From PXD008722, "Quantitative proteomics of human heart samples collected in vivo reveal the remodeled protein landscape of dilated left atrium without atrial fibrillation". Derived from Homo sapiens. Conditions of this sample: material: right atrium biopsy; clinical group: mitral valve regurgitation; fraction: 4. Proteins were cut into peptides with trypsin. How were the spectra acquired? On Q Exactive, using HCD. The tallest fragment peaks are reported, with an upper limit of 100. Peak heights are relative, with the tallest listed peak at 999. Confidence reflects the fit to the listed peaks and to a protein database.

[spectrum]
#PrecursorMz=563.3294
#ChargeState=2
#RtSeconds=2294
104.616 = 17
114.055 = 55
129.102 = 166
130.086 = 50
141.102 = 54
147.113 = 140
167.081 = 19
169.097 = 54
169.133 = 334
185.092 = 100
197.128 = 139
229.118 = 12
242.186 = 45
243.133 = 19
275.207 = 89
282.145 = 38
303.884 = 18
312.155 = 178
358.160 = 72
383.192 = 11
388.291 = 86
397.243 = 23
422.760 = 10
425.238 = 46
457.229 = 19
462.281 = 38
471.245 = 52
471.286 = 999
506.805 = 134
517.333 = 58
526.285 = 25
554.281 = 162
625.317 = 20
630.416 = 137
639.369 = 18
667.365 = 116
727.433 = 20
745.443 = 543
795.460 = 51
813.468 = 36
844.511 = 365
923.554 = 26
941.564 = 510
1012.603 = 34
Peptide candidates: {"[+42.0106]-AAPVDLELKK": "99%"}
Modified residues: acetylation on the N-terminus
Elemental formula: C51H88N12O16
Calculated monoisotopic mass: 1124.6441 Da
Mass error: +0.1 ppm
Intensity explained: 96%
Bonds covered: 9 of 9
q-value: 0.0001
Source protein: Prefoldin subunit 1 (PFDN1, O60925)
Protein positions: 2-11
Protein's organism: Homo sapiens
Stretches of unproven order: none
What each peak is:
- 114.055: b1
- 129.102: y1-H2O
- 130.086: y1-NH3
- 141.102: AP-CO internal
- 147.113: y1
- 167.081: b2-H2O
- 169.097: AP internal
- 169.133: PV-CO internal
- 185.092: b2
- 197.128: PV internal
- 229.118: DL internal
- 242.186: LK internal
- 243.133: LE internal
- 275.207: y2
- 282.145: b3
- 312.155: PVD internal
- 358.160: DLE internal
- 383.192: APVD internal
- 388.291: y3
- 422.760: y7 2+
- 425.238: PVDL internal
- 457.229: VDLE internal
- 462.281: y8-H2O 2+
- 471.245: DLEL internal
- 471.286: y8 2+
- 506.805: y9 2+
- 517.333: y4
- 554.281: PVDLE internal
- 630.416: y5
- 667.365: PVDLEL internal
- 727.433: y6-H2O
- 745.443: y6
- 844.511: y7
- 923.554: y8-H2O
- 941.564: y8
- 1012.603: y9